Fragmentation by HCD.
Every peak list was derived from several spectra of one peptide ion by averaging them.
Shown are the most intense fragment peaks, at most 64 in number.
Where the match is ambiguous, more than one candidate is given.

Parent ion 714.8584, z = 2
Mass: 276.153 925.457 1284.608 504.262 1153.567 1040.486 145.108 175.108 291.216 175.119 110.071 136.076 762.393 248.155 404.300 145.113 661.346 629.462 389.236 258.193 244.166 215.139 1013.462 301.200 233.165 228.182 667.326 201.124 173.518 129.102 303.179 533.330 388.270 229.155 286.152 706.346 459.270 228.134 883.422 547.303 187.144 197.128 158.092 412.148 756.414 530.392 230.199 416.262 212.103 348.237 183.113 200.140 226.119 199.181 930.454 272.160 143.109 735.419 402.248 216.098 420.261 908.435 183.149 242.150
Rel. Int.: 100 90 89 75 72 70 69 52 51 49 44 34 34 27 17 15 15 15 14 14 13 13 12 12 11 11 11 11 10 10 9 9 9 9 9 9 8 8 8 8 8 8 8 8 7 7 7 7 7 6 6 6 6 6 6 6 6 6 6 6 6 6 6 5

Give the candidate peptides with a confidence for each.
(itraq4)-MIDYTNMLQR (confident)

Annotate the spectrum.
y1 at 175.119; y2 at 303.179; y3 at 416.262; y4 at 547.303; y5 at 661.346; y6 at 762.393; y7 at 925.457; y8 at 1040.486; y9 at 1153.567; b1 at 276.153; b2 at 389.236; b3 at 504.262; b4 at 667.326; b7 at 1013.462; y1-NH3 at 158.092; y2-NH3 at 286.152; y7-NH3 at 908.435; a1 at 248.155; prec-NH3(2+) at 706.346; int. TN at 216.098; int. LQ at 242.150; imm. Y at 136.076; intact tag at 145.108

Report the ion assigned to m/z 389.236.
At m/z 389.236 the ion is b2, which denotes the first 2 residues (MI), charge 1+.